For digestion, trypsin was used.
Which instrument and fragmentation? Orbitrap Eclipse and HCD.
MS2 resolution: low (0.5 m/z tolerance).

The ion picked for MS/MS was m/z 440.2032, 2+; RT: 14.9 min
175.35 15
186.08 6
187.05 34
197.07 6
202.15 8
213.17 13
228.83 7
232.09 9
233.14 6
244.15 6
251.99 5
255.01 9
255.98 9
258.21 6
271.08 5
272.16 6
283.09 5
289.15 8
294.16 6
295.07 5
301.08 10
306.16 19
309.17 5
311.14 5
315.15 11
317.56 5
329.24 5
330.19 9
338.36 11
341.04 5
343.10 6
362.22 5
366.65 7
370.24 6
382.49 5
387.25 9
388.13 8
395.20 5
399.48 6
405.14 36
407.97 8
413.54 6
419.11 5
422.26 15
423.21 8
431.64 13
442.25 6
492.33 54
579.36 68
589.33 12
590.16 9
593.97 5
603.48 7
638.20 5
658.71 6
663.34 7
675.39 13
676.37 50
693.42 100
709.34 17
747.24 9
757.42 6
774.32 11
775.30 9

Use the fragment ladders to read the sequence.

Precursor neutral mass is 878.392 Da (m/z 440.2032, charge state 2+).

y series, reading in from the C-terminus, initial value water plus a proton (19.018):
y1 175.35: +156.33 = R
y2 306.16: +130.81 = M
y3 405.14: +98.98 = V
y4 492.33: +87.19 = S
y5 579.36: +87.03 = S
y6 693.42: +114.06 = N
From the last y ion to the intact peptide (MH+): 185.98 = a gap that fits W, or A + D, or E + G, or S + V (order open)

Take a proton (1.007) as the start and read the b series from the N-terminus:
b ion 187.05: +186.04 = a gap that fits W, or A + D, or E + G, or S + V (order open)
b ion 301.08: +114.03 = N

These singly charged ions give only part of the sequence: [186.04 Da]NSSVMR.

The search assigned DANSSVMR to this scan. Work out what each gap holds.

186.04 = DA (calculated 186.064)
Peptide mass: 878.392 Da (calculated).

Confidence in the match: 99%
Assigned peaks: 175.35 y1, 187.05 b2, 283.09 b3-H2O, 289.15 y2-NH3, 301.08 b3, 306.16 y2, 370.24 b4-H2O, 387.25 y3-H2O, 405.14 y3, 492.33 y4, 579.36 y5, 675.39 y6-H2O, 676.37 y6-NH3, 693.42 y6